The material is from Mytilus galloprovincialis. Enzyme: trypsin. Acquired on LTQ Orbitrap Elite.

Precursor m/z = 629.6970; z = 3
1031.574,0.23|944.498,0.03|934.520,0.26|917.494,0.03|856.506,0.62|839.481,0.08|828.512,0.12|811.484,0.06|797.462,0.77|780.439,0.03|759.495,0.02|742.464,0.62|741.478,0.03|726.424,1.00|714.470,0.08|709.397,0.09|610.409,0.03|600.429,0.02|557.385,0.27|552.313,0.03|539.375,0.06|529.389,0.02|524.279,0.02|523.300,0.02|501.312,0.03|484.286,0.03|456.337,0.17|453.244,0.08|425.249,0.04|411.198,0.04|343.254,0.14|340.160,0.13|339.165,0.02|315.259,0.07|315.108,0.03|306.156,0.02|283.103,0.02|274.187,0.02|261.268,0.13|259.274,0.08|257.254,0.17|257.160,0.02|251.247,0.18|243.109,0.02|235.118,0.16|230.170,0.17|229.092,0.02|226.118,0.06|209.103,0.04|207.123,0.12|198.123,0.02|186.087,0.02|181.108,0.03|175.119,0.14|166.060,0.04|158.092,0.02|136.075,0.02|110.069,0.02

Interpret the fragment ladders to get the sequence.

With m/z 629.6970 and charge 3+, the precursor has a neutral mass of 1886.069 Da.

Start at 19.018 (water plus a proton) and follow the y series from the C-terminus:
y1 175.119: +156.101 = R
y2 274.187: +99.068 = V
y4 501.312: +227.125 = a gap that may be A + R, or L/I + N, or Q + V (this step gives no order)
y6 726.424: +225.112 = a gap that may be P + Q (this step gives no order)
y7 797.462: +71.038 = A
y8 934.520: +137.058 = H
y9 1031.574: +97.054 = P
From: last y ion; to: whole peptide (MH+); difference: 855.50 = a stretch that the mass alone does not identify

Reading the b ions from the N-terminus, with a proton (1.007) as the start:
b1 343.254: +342.247 = L/I with the terminal +229.16
b2 456.337: +113.083 = L/I
b3 557.385: +101.048 = T
b5 742.464: +185.079 = a gap that may be A + N, or G + Q (this step gives no order)
b6 856.506: +114.042 = N

Result: (+229.16)-LLT<gap 185.079>NPHA<gap 225.112><gap 227.125>VR, incomplete where a mass is shown. Any L could be I.

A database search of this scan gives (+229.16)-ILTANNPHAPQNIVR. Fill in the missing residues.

- AN: calculated 185.080, observed 185.079
- PQ: calculated 225.111, observed 225.112
- NI: calculated 227.127, observed 227.125
Calculated mass 1886.069 Da; observed 1886.069 Da.

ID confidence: 99%
Labelled peaks:
175.119  y1
274.187  y2
501.312  y4
726.424  y6
797.462  y7
934.520  y8
1031.574  y9
343.254  b1
456.337  b2
557.385  b3
742.464  b5
856.506  b6
158.092  y1-17
257.160  y2-17
484.286  y4-17
709.397  y6-17
780.439  y7-17
917.494  y8-17
539.375  b3-18
610.409  b4-18
839.481  b6-17
315.259  a1
529.389  a3
714.470  a5
828.512  a6
181.108  internal HA-28
186.087  internal AN
198.123  internal PQ-28
207.123  internal PH-28
209.103  internal HA
226.118  internal PQ
229.092  internal NN
235.118  internal PH
243.109  internal QN
306.156  internal PHA
340.160  internal PQN
411.198  internal APQN
453.244  internal PQNI
552.313  internal PQNIV
230.170  cleaved tag